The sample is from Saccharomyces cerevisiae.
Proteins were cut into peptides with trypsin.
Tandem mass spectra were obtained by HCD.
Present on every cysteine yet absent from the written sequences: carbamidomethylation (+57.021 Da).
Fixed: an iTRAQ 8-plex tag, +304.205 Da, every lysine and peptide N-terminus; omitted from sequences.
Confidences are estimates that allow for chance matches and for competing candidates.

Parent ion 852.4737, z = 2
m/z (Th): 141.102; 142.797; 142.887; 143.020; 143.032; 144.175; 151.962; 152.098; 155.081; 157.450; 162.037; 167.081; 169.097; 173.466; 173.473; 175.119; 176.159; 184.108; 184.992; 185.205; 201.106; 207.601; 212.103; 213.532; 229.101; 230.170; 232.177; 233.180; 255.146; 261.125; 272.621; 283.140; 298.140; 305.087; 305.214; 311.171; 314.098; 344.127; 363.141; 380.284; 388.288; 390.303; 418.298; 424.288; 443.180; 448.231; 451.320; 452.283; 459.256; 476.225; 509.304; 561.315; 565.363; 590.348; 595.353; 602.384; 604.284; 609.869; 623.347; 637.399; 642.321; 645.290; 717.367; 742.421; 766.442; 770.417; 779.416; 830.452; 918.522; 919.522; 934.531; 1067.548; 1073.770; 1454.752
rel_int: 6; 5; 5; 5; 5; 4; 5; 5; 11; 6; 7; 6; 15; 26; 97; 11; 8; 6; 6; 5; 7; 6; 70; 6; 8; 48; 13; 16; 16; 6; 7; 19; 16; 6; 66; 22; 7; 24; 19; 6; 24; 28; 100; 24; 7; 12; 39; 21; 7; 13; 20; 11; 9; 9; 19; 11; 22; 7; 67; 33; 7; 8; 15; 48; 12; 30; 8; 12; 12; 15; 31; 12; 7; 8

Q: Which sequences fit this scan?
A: FGNFPAEWK
Probability: 99%

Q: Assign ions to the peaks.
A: 298.140 PAE internal, 305.214 tag ion, 424.288 a1, 451.320 y1, 452.283 b1, 459.256 y5-NH3++, 509.304 b2, 595.353 a3, 623.347 b3, 637.399 y2, 742.421 a4, 766.442 y3, 770.417 b4, 934.531 y5, 1067.548 b7

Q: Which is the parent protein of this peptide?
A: Protein RFS1 (RFS1, P38234), residues 89 to 97.

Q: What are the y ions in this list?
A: y1, y2, y3 and y5.